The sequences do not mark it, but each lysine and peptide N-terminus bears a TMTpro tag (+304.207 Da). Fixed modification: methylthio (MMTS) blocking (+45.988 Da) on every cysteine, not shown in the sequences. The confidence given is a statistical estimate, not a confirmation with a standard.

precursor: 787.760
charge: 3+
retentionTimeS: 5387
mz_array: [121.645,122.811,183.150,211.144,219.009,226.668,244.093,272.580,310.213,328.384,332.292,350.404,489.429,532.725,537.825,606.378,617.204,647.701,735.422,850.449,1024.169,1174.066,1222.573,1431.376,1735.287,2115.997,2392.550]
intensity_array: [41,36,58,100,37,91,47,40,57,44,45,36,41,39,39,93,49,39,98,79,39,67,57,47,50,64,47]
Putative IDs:
1) TSIEDQDELSSLLQVPLVA (60%)
Measured neutral mass: 2360.258 Da
Peak annotations: 310.213 int(VPL) | 606.378 b3 | 735.422 b4 | 850.449 b5 | 1222.573 b8

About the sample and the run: Sample species: Homo sapiens. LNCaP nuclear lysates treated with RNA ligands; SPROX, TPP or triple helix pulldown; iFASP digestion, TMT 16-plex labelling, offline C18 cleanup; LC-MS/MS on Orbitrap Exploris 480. Experimental condition: strain: LNCaP; material: nuclear lysate. Proteins were cut into peptides with trypsin. Fragmentation was carried out by HCD, with Orbitrap Exploris 480 as the instrument.